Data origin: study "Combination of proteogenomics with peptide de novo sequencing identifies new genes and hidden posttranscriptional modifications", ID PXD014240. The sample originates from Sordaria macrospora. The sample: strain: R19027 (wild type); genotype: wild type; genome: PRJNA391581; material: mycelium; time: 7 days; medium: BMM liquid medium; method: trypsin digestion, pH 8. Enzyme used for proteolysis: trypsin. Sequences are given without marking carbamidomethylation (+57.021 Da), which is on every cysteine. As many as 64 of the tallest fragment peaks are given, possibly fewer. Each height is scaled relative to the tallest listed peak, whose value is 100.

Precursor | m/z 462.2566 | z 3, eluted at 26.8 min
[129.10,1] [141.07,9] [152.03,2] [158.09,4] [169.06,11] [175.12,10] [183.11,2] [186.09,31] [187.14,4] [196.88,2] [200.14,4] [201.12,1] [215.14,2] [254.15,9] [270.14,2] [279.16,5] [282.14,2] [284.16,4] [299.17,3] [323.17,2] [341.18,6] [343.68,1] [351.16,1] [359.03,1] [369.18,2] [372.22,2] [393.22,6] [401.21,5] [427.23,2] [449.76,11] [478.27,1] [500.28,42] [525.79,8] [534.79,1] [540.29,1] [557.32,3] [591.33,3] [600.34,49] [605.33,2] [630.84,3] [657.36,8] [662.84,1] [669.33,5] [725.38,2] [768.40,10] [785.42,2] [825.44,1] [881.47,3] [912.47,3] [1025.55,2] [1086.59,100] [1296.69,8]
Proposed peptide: ANLSTIVERPER (high, 99%)
Molecular formula: C58H101N19O20 | Calculated mass: 1383.7470 Da | Error: +0.7 ppm | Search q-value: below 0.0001 | Species: Sordaria macrospora | Neutral mass: 1383.748 Da
Ions assigned:
m/z 158.09: a2
m/z 169.06: b2-NH3
m/z 175.12: y1
m/z 183.11: int(LS-H2O)
m/z 186.09: b2
m/z 187.14: int(TI-CO)
m/z 201.12: int(LS)
m/z 215.14: int(TI)
m/z 279.16: y4++
m/z 282.14: b3-NH3
m/z 299.17: b3
m/z 343.68: y5++
m/z 369.18: b4-NH3
m/z 393.22: y6++
m/z 401.21: y3
m/z 449.76: y7++
m/z 500.28: y8++
m/z 534.79: y9-H2O++
m/z 540.29: y4-NH3
m/z 557.32: y4
m/z 591.33: y10-H2O++
m/z 657.36: y11++
m/z 669.33: y5-NH3
m/z 768.40: y6-NH3
m/z 785.42: y6
m/z 1086.59: y9
m/z 1296.69: y11-NH3